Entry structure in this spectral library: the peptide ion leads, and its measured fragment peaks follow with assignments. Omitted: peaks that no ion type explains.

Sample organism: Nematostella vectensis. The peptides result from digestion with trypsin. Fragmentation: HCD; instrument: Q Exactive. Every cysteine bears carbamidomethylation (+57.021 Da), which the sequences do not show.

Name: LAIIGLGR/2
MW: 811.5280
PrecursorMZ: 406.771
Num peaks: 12
86.10 100 Imm-L/I
157.13 14 a2+
175.12 1 y1+
185.13 20 b2+
199.18 11 int II-CO
227.17 4 int II
298.21 6 b3+
345.23 1 y3+
402.25 25 y4+
515.33 17 y5+
628.41 11 y6+
699.45 4 y7+
Assignment confidence: 99%

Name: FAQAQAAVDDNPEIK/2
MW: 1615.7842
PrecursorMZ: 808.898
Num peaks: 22
120.08 68 Imm-F
129.10 32 y1-H2O+
147.11 20 y1+
191.12 25 a2+
200.10 55 int AQ
219.11 51 b2+
227.10 8 int PE
260.20 11 y2+
271.14 20 int AQA
328.16 10 int QAQ
347.17 99 b3+
418.21 45 b4+
486.29 68 y4+
600.33 31 y5+
715.36 27 y6+
830.39 53 y7+
929.46 71 y8+
1000.49 87 y9+
1071.53 100 y10+
1182.56 28 y11-NH3+
1199.60 36 y11+
1270.63 47 y12+
Assignment confidence: 99%